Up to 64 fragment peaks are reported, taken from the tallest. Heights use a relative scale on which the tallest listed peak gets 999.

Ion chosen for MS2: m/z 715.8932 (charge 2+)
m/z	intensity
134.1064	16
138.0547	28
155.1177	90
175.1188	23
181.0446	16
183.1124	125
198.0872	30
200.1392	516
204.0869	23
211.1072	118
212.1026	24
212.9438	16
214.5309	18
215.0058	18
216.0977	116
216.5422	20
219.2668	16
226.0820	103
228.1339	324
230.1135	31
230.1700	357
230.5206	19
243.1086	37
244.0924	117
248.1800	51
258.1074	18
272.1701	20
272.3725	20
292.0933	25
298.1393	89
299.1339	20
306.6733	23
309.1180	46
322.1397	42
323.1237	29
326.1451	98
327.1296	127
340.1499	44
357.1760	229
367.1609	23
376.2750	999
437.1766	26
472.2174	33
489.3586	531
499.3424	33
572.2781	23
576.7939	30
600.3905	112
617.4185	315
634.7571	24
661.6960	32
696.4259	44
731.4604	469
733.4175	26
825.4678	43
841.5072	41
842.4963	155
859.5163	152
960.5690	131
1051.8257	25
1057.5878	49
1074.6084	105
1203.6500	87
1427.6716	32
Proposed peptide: NLENTQNQIK(+229.16) 99%
Formula: C57[13C]4H104N17[15N]O21
Calculated mass: 1429.7728 Da
Bond coverage: 8 of 9
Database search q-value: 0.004
Source protein: Uveal autoantigen with coiled-coil domains and ankyrin repeats (UACA, Q9BZF9)
Taxon: Homo sapiens
Order not fixed by the main ion series: N1-L2
Fragment ions:
134.1064	16	none
138.0547	28	none
155.1177	90	none
175.1188	23	none
181.0446	16	none
183.1124	125	none
198.0872	30	int. NT-H2O
200.1392	516	a2
204.0869	23	none
211.1072	118	b2-NH3
212.1026	24	int. TQ-H2O
212.9438	16	none
214.5309	18	none
215.0058	18	none
216.0977	116	int. NT
216.5422	20	none
219.2668	16	none
226.0820	103	int. EN-H2O
228.1339	324	b2
230.1135	31	int. TQ
230.1700	357	tag ion
230.5206	19	none
243.1086	37	int. QN
244.0924	117	int. EN
248.1800	51	none
258.1074	18	none
272.1701	20	none
272.3725	20	none
292.0933	25	none
298.1393	89	none
299.1339	20	none
306.6733	23	none
309.1180	46	none
322.1397	42	none
323.1237	29	none
326.1451	98	none
327.1296	127	none
340.1499	44	b3-NH3
357.1760	229	b3
367.1609	23	none
376.2750	999	y1
437.1766	26	none
472.2174	33	int. TQNQ
489.3586	531	y2
499.3424	33	none
572.2781	23	none
576.7939	30	none
600.3905	112	y3-NH3
617.4185	315	y3
634.7571	24	none
661.6960	32	none
696.4259	44	none
731.4604	469	y4
733.4175	26	none
825.4678	43	none
841.5072	41	none
842.4963	155	y5-NH3
859.5163	152	y5
960.5690	131	y6
1051.8257	25	none
1057.5878	49	y7-NH3
1074.6084	105	y7
1203.6500	87	y8
1427.6716	32	none

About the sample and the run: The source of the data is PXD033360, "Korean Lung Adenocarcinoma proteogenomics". Taxonomy: Homo sapiens. Digestion of the proteins employed trypsin. Spectra were acquired by HCD fragmentation; the instrument was Q Exactive.